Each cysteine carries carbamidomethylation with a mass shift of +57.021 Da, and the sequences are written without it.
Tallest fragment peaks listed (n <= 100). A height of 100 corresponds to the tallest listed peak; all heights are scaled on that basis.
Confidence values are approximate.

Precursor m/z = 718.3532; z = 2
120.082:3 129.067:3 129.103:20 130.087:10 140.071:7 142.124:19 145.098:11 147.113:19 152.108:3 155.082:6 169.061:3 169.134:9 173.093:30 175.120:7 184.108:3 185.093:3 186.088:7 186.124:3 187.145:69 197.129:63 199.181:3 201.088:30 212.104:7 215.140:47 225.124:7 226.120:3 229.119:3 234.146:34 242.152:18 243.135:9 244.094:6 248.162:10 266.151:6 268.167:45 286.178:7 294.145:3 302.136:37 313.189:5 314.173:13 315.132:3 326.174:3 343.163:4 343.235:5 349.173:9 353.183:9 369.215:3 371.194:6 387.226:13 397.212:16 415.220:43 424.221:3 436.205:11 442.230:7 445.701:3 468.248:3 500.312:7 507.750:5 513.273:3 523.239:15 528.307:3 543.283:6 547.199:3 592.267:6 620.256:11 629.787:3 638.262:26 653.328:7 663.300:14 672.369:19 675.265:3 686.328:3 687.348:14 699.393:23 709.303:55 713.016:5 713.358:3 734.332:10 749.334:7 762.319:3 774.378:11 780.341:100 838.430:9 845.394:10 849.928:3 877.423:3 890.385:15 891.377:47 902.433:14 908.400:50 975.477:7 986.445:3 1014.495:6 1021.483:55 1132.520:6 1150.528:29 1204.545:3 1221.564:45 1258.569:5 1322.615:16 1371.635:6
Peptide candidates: {"ITAELQAAS(+27.99)SSDSK": "90%"}
Elemental formula: C58H98N16O26; Calculated mass: 1434.6838 Da; Bonds covered: 13 of 13; Order taken from the database: none
Peaks accounted for: 780.34: y8+; 187.15: a2+; 197.13: b2-H2O+; 1021.48: y10+; 709.30: y7+; 908.40: y9+; 891.38: y9-NH3+; 215.14: b2+; 268.17: b3-H2O+; 1221.56: y12+; 415.22: b4+; 302.14: int. TAE; 234.15: y2+; 201.09: int. AE; 173.09: int. TA; 1150.53: y11+; 638.26: y6+; 129.10: y1-H2O+; 147.11: y1+; 242.15: int. LQ; 397.21: b4-H2O+; 1322.62: y13+; 890.39: y9-H2O+; 523.24: y5+; 314.17: int. AEL; 387.23: a4+; 145.10: int. TA-CO; 436.21: y4+; 620.26: y6-H2O+; 130.09: y1-NH3+; 243.14: int. EL; 349.17: y3+; 353.18: int. ELQ-H2O; 225.12: int. EL-H2O; 500.31: a5+; 286.18: b3+; 442.23: int. AELQ; 155.08: int. TA-H2O; 1132.52: y11-H2O+; 371.19: int. ELQ; 313.19: int. LQA; 528.31: b5+; 1204.55: y12-NH3+; 445.70: y9-H2O++

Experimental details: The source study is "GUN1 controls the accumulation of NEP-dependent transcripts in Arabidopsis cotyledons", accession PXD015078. This one is from Arabidopsis thaliana. Sample conditions: strain: Col-0; genotype: wild type; material: seedlings (cotyledons); treatment: none (no lincomycin); time: 6 days after sowing; extract: soluble protein fraction. Peptides were produced with trypsin as the protease. Instrument = Q Exactive.